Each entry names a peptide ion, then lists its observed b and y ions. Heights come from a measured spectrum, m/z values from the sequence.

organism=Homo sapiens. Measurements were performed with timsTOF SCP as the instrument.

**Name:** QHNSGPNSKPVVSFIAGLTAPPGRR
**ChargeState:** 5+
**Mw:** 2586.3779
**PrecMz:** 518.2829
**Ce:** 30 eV
#m/z  RA  assignment
266.125  975  b2
291.677  711  y5(2+)
377.720  600  y7(2+)
380.168  490  b3
434.262  846  y8(2+)
462.772  815  y9(2+)
485.294  429  y4
498.291  999  y10(2+)
524.252  208  b10(2+)
653.384  392  y6
754.432  386  y7
950.444  564  b9
END

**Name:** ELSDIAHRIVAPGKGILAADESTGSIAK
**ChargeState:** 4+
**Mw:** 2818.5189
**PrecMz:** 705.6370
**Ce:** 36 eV
#m/z  RA  assignment
288.671  440  y6(2+)
331.234  606  y3
475.287  387  y5
576.335  54  y6
603.336  613  b11(2+)
651.862  738  b12(2+)
663.367  999  y7
772.931  767  b15(2+)
792.410  518  y8
807.938  202  y17(2+)
843.457  178  y18(2+)
907.437  666  y9
978.474  262  y10
1049.511  155  y11
1162.595  565  y12
END

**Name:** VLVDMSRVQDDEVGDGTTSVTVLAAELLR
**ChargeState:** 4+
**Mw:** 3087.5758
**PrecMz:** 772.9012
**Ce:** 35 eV
#m/z  RA  assignment
401.287  915  y3
530.330  335  y4
601.367  349  y5
672.404  559  y6
772.375  999  b14(2+)
785.488  321  y7
801.938  63  y16(2+)
985.604  342  y9
1152.555  384  b22(2+)
END

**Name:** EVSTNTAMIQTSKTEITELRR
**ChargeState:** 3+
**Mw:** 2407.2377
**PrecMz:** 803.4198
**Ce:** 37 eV
#m/z  RA  assignment
316.150  633  b3
531.241  823  b5
573.336  253  y9(2+)
632.289  612  b6
667.375  570  y11(2+)
674.394  802  y5
696.345  359  b13(2+)
731.405  725  y12(2+)
787.478  591  y6
853.467  514  y14(2+)
888.985  612  y15(2+)
939.509  999  y16(2+)
996.531  774  y17(2+)
1090.571  584  y19(2+)
END

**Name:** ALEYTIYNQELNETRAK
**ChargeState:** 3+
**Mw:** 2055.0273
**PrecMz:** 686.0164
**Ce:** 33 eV
#m/z  RA  assignment
314.171  599  b3
475.299  517  y4
578.282  205  b5
601.810  356  y10(2+)
604.341  380  y5
683.341  999  y11(2+)
691.366  336  b6
718.384  366  y6
739.884  390  y12(2+)
790.407  541  y13(2+)
831.468  390  y7
871.939  380  y14(2+)
936.460  560  y15(2+)
960.511  307  y8
1088.569  161  y9
1365.676  175  y11
END

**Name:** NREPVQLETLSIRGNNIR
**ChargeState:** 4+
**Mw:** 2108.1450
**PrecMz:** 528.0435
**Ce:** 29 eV
#m/z  RA  assignment
249.127  320  b4(2+)
288.203  475  y2
400.194  471  b3
421.751  733  y7(2+)
465.267  604  y8(2+)
497.247  528  b4
521.809  377  y9(2+)
572.333  395  y10(2+)
573.310  298  y5
596.315  813  b5
636.855  697  y11(2+)
693.397  999  y12(2+)
724.374  431  b6
757.426  773  y13(2+)
837.458  200  b7
966.500  333  b8
END

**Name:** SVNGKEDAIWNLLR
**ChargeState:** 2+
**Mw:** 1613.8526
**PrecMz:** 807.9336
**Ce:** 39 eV
#m/z  RA  assignment
358.172  359  b4
401.287  285  y3
515.330  272  y4
701.409  999  y5
730.337  230  b7
801.374  180  b8
814.493  110  y6
885.531  110  y7
914.458  253  b9
1000.557  239  y8
1129.600  400  y9
1257.695  184  y10
END